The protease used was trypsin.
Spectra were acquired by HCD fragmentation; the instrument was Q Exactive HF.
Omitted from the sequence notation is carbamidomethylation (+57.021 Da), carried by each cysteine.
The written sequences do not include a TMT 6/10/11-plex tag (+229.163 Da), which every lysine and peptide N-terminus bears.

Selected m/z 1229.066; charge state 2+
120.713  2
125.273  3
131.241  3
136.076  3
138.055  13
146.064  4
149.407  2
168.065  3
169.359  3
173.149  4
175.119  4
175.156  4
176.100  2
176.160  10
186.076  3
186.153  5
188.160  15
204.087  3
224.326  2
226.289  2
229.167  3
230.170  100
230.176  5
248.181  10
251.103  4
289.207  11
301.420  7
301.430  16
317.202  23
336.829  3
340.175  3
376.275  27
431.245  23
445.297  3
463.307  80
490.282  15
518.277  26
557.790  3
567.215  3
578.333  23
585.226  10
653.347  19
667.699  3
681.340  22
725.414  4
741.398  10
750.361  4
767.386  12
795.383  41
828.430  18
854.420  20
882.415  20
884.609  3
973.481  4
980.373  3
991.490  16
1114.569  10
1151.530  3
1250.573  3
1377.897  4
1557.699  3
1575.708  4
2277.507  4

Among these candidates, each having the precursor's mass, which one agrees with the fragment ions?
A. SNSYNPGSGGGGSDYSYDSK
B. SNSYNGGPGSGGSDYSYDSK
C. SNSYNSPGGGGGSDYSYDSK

C fits best.

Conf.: 0.99
Fragment annotation:
y1: 376.28
y2: 463.31
y3: 578.33
y4: 741.40
y5: 828.43
y6: 991.49
y9: 1250.57
y14: 1575.71
b1: 317.20
b2: 431.25
b3: 518.28
b4: 681.34
b5: 795.38
b6: 882.42
y2-H2O: 445.30
y6-H2O: 973.48
y14-H2O: 1557.70
a1: 289.21
a3: 490.28
a4: 653.35
a5: 767.39
a6: 854.42
int. SY: 251.10
imm(Y): 136.08
whole tag: 230.17